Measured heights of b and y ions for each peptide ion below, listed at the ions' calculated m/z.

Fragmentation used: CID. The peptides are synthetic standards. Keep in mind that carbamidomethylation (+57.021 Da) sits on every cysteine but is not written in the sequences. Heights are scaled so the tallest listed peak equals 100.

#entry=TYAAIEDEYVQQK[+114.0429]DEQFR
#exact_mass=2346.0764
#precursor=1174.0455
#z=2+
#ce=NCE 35
| Mass | int | ion |
| --- | --- | --- |
| 336.155 | 3 | b3 |
| 407.193 | 8 | b4 |
| 450.246 | 17 | y3 |
| 520.277 | 10 | b5 |
| 579.289 | 40 | y4 |
| 649.319 | 5 | b6 |
| 694.315 | 54 | y5 |
| 727.855 | 6 | y10²⁺ |
| 764.346 | 11 | b7 |
| 792.376 | 7 | y11²⁺ |
| 849.890 | 4 | y12²⁺ |
| 893.389 | 13 | b8 |
| 914.411 | 10 | y13²⁺ |
| 936.453 | 76 | y6 |
| 949.426 | 5 | b15²⁺ |
| 970.953 | 24 | y14²⁺ |
| 1006.471 | 12 | y15²⁺ |
| 1013.455 | 2 | b16²⁺ |
| 1041.990 | 24 | y16²⁺ |
| 1056.452 | 19 | b9 |
| 1064.512 | 74 | y7 |
| 1123.522 | 2 | y17²⁺ |
| 1155.520 | 17 | b10 |
| 1192.571 | 100 | y8 |
| 1283.579 | 9 | b11 |
| 1291.639 | 73 | y9 |
| 1411.638 | 13 | b12 |
| 1454.702 | 52 | y10 |
| 1583.745 | 31 | y11 |
| 1653.776 | 14 | b13 |
| 1698.772 | 39 | y12 |
| 1768.802 | 14 | b14 |
| 1827.814 | 39 | y13 |
| 1897.845 | 6 | b15 |
| 1940.898 | 5 | y14 |

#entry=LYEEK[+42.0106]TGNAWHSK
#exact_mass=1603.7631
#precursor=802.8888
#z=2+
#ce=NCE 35
| Mass | int | ion |
| --- | --- | --- |
| 234.145 | 4 | y2 |
| 277.155 | 7 | b2 |
| 371.204 | 19 | y3 |
| 371.685 | 7 | y6²⁺ |
| 400.196 | 4 | y7²⁺ |
| 403.700 | 8 | b6²⁺ |
| 406.197 | 9 | b3 |
| 432.211 | 4 | b7²⁺ |
| 450.720 | 3 | y8²⁺ |
| 489.232 | 1 | b8²⁺ |
| 524.751 | 8 | b9²⁺ |
| 535.240 | 18 | b4 |
| 557.283 | 39 | y4 |
| 600.294 | 11 | y10²⁺ |
| 617.791 | 2 | b10²⁺ |
| 628.320 | 23 | y5 |
| 664.815 | 33 | y11²⁺ |
| 705.345 | 20 | b5 |
| 729.836 | 15 | b12²⁺ |
| 742.363 | 19 | y6 |
| 746.347 | 35 | y12²⁺ |
| 863.415 | 4 | b7 |
| 900.432 | 100 | y8 |
| 977.457 | 6 | b8 |
| 1048.495 | 25 | b9 |
| 1070.538 | 39 | y9 |
| 1199.580 | 25 | y10 |
| 1234.574 | 13 | b10 |
| 1328.623 | 18 | y11 |
| 1371.633 | 37 | b11 |
| 1458.665 | 8 | b12 |

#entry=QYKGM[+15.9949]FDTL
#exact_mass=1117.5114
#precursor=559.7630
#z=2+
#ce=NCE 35
| Mass | int | ion |
| --- | --- | --- |
| 233.150 | 14 | y2 |
| 443.692 | 4 | b7²⁺ |
| 477.246 | 7 | b4 |
| 494.216 | 100 | b8²⁺ |
| 771.349 | 4 | b6 |
| 827.397 | 7 | y7 |
| 886.376 | 11 | b7 |
| 987.424 | 4 | b8 |
| 990.460 | 29 | y8 |

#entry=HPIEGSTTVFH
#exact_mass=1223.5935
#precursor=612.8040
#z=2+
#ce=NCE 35
| Mass | int | ion |
| --- | --- | --- |
| 235.119 | 7 | b2 |
| 303.145 | 5 | y2 |
| 311.153 | 2 | b6²⁺ |
| 495.748 | 1 | y9²⁺ |
| 503.261 | 2 | y4 |
| 534.267 | 2 | b5 |
| 535.269 | 3 | b10²⁺ |
| 544.275 | 30 | y10²⁺ |
| 604.309 | 100 | y5 |
| 691.341 | 2 | y6 |
| 722.347 | 3 | b7 |
| 748.362 | 3 | y7 |
| 823.394 | 2 | b8 |
| 877.405 | 5 | y8 |
| 922.463 | 5 | b9 |
| 990.489 | 13 | y9 |
| 1069.531 | 9 | b10 |
| 1087.542 | 4 | y10 |

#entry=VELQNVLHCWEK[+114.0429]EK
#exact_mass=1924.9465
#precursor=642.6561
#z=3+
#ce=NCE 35
| Mass | int | ion |
| --- | --- | --- |
| 229.118 | 15 | b2 |
| 342.202 | 3 | b3 |
| 470.261 | 2 | b4 |
| 497.227 | 2 | y6²⁺ |
| 518.293 | 4 | y3 |
| 565.756 | 8 | y7²⁺ |
| 584.304 | 2 | b5 |
| 622.298 | 11 | y8²⁺ |
| 671.832 | 4 | y9²⁺ |
| 683.372 | 2 | b6 |
| 704.838 | 1 | b11²⁺ |
| 728.854 | 16 | y10²⁺ |
| 792.883 | 31 | y11²⁺ |
| 796.456 | 1 | b7 |
| 825.906 | 1 | b12²⁺ |
| 833.415 | 2 | y5 |
| 849.425 | 100 | y12²⁺ |
| 890.428 | 1 | b13²⁺ |
| 913.946 | 24 | y13²⁺ |
| 993.446 | 1 | y6 |

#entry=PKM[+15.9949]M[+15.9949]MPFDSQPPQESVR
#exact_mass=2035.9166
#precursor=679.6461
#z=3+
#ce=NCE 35
| Mass | int | ion |
| --- | --- | --- |
| 226.155 | 3 | b2 |
| 274.187 | 2 | y2 |
| 309.664 | 1 | y5²⁺ |
| 326.137 | 1 | b5²⁺ |
| 358.190 | 9 | y6²⁺ |
| 361.219 | 4 | y3 |
| 373.190 | 3 | b3 |
| 374.663 | 2 | b6²⁺ |
| 406.717 | 78 | y7²⁺ |
| 448.197 | 5 | b7²⁺ |
| 470.746 | 2 | y8²⁺ |
| 490.262 | 6 | y4 |
| 505.711 | 15 | b8²⁺ |
| 514.262 | 4 | y9²⁺ |
| 520.226 | 2 | b4 |
| 549.227 | 10 | b9²⁺ |
| 571.775 | 4 | y10²⁺ |
| 613.256 | 44 | b10²⁺ |
| 618.321 | 7 | y5 |
| 645.310 | 4 | y11²⁺ |
| 651.266 | 33 | b5 |
| 661.783 | 40 | b11²⁺ |
| 693.836 | 8 | y12²⁺ |
| 715.373 | 24 | y6 |
| 748.319 | 2 | b6 |
| 759.356 | 2 | y13²⁺ |
| 774.338 | 3 | b13²⁺ |
| 812.426 | 100 | y7 |
| 832.874 | 1 | y14²⁺ |
| 838.859 | 4 | b14²⁺ |
| 895.387 | 5 | b7 |
| 906.392 | 1 | y15²⁺ |
| 931.910 | 3 | b16²⁺ |
| 940.485 | 3 | y8 |
| 1010.414 | 9 | b8 |
| 1027.517 | 7 | y9 |
| 1097.446 | 3 | b9 |
| 1142.544 | 1 | y10 |
| 1225.505 | 23 | b10 |

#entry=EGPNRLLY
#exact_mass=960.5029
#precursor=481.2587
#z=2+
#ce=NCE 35
| Mass | int | ion |
| --- | --- | --- |
| 182.081 | 100 | y1 |
| 295.165 | 39 | y2 |
| 334.180 | 4 | b6²⁺ |
| 388.227 | 28 | y6²⁺ |
| 390.722 | 65 | b7²⁺ |
| 408.249 | 5 | y3 |
| 416.737 | 4 | y7²⁺ |
| 554.268 | 5 | b5 |
| 564.350 | 7 | y4 |
| 667.352 | 16 | b6 |
| 775.446 | 4 | y6 |
| 780.436 | 53 | b7 |

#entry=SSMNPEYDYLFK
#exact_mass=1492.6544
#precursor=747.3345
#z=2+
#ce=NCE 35
| Mass | int | ion |
| --- | --- | --- |
| 294.181 | 11 | y2 |
| 306.112 | 3 | b3 |
| 407.265 | 9 | y3 |
| 420.155 | 20 | b4 |
| 424.713 | 3 | y6²⁺ |
| 489.234 | 1 | y7²⁺ |
| 517.208 | 2 | b5 |
| 537.761 | 3 | y8²⁺ |
| 570.329 | 18 | y4 |
| 594.782 | 6 | y9²⁺ |
| 646.250 | 7 | b6 |
| 660.302 | 8 | y10²⁺ |
| 685.356 | 24 | y5 |
| 703.818 | 11 | y11²⁺ |
| 809.313 | 5 | b7 |
| 848.419 | 18 | y6 |
| 924.340 | 6 | b8 |
| 977.461 | 9 | y7 |
| 1074.514 | 100 | y8 |
| 1087.404 | 4 | b9 |
| 1188.557 | 32 | y9 |
| 1200.488 | 7 | b10 |
| 1319.598 | 1 | y10 |
| 1347.556 | 6 | b11 |

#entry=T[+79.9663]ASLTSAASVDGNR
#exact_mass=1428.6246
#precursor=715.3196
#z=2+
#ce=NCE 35
| Mass | int | ion |
| --- | --- | --- |
| 253.058 | 10 | b2 |
| 289.162 | 3 | y2 |
| 340.090 | 14 | b3 |
| 346.183 | 30 | y3 |
| 359.678 | 9 | y7²⁺ |
| 395.196 | 1 | y8²⁺ |
| 438.712 | 14 | y9²⁺ |
| 453.174 | 5 | b4 |
| 461.210 | 66 | y4 |
| 489.236 | 6 | y10²⁺ |
| 545.778 | 7 | y11²⁺ |
| 554.222 | 18 | b5 |
| 560.279 | 30 | y5 |
| 589.294 | 23 | y12²⁺ |
| 624.813 | 6 | y13²⁺ |
| 641.254 | 2 | b6 |
| 647.311 | 100 | y6 |
| 718.348 | 7 | y7 |
| 783.328 | 8 | b8 |
| 789.385 | 20 | y8 |
| 870.360 | 5 | b9 |
| 876.417 | 62 | y9 |
| 969.429 | 12 | b10 |
| 977.465 | 38 | y10 |
| 1084.456 | 8 | b11 |
| 1090.549 | 21 | y11 |
| 1141.477 | 5 | b12 |
| 1177.581 | 7 | y12 |
| 1255.520 | 5 | b13 |

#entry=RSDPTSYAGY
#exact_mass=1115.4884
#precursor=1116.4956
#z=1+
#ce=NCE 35
| Mass | int | ion |
| --- | --- | --- |
| 359.167 | 100 | b3 |
| 557.268 | 2 | b5 |
| 644.300 | 3 | b6 |
| 758.336 | 8 | y7 |
| 807.363 | 6 | b7 |
| 873.362 | 2 | y8 |
| 878.400 | 4 | b8 |
| 935.422 | 15 | b9 |

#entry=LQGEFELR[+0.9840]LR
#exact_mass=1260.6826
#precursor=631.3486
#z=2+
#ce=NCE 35
| Mass | int | ion |
| --- | --- | --- |
| 242.150 | 23 | b2 |
| 288.203 | 14 | y2 |
| 299.171 | 3 | b3 |
| 428.214 | 11 | b4 |
| 445.288 | 18 | y3 |
| 544.293 | 1 | b9²⁺ |
| 558.372 | 16 | y4 |
| 575.282 | 16 | b5 |
| 687.415 | 17 | y5 |
| 704.325 | 6 | b6 |
| 817.409 | 10 | b7 |
| 834.483 | 32 | y6 |
| 963.526 | 8 | y7 |
| 974.494 | 6 | b8 |
| 1020.547 | 100 | y8 |
| 1087.578 | 6 | b9 |

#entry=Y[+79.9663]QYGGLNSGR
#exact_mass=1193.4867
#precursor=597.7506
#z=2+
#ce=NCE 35
| Mass | int | ion |
| --- | --- | --- |
| 232.140 | 4 | y2 |
| 319.172 | 9 | y3 |
| 372.096 | 49 | b2 |
| 433.215 | 22 | y4 |
| 476.236 | 3 | y9²⁺ |
| 535.159 | 28 | b3 |
| 546.299 | 6 | y5 |
| 592.180 | 1 | b4 |
| 603.321 | 6 | y6 |
| 649.202 | 4 | b5 |
| 660.342 | 65 | y7 |
| 762.286 | 13 | b6 |
| 823.406 | 100 | y8 |
| 876.329 | 8 | b7 |
| 963.361 | 3 | b8 |
| 1020.382 | 2 | b9 |

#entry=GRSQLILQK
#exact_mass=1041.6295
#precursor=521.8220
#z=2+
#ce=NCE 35
| Mass | int | ion |
| --- | --- | --- |
| 214.130 | 4 | b2 |
| 275.171 | 11 | y2 |
| 301.162 | 1 | b3 |
| 328.198 | 7 | b6²⁺ |
| 384.740 | 8 | b7²⁺ |
| 388.255 | 33 | y3 |
| 429.220 | 6 | b4 |
| 448.769 | 2 | b8²⁺ |
| 493.311 | 5 | y8²⁺ |
| 501.340 | 11 | y4 |
| 542.305 | 21 | b5 |
| 614.424 | 4 | y5 |
| 655.389 | 94 | b6 |
| 742.482 | 1 | y6 |
| 768.473 | 100 | b7 |
| 829.514 | 9 | y7 |
| 896.531 | 66 | b8 |